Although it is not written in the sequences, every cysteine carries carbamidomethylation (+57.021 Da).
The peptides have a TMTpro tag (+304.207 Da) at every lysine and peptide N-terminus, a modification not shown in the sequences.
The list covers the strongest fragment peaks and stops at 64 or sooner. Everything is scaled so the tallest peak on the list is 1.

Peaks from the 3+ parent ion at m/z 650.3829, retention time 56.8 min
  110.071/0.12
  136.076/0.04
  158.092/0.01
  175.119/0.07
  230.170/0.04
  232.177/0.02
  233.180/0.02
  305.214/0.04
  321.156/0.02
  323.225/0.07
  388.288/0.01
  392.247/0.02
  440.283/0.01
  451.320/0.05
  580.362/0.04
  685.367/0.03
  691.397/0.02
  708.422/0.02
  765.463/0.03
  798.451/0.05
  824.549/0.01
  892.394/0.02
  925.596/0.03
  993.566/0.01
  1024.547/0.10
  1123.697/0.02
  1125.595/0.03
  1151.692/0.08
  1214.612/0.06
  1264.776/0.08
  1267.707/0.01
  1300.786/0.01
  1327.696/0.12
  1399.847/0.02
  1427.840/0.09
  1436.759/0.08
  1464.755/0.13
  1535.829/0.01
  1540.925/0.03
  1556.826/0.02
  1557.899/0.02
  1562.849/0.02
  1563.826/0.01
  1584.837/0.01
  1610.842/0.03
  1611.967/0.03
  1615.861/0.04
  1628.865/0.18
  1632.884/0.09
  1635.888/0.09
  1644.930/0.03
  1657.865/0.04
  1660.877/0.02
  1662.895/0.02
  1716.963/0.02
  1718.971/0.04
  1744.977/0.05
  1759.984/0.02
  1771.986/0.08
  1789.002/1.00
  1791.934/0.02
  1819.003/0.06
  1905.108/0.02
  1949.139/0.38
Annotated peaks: 175.119 y1, 685.367 y5, 798.451 y6, 1024.547 y8, 1125.595 y9, 1557.899 y10, 392.247 b1, 824.549 b2, 925.596 b3, 1151.692 b5, 1264.776 b6, 1427.840 b7, 1540.925 b8, 1611.967 b9, 158.092 y1-NH3, 321.156 y2-NH3, 1123.697 a5, 1399.847 a7, 1949.139 precursor, 136.076 immonium Y, 305.214 intact tag
Top hit: SKTPEIYLAYR
Confidence in the match: high
Calculated monoisotopic mass: 1948.1279 Da
Intensity explained: 30%
Bonds covered: 9 of 10
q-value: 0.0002
Neutral mass: 1948.127 Da
Order taken from the database: P4-E5

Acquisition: The sample is from Rattus norvegicus. The peptides come from proteins digested with trypsin. Recorded on Q Exactive HF.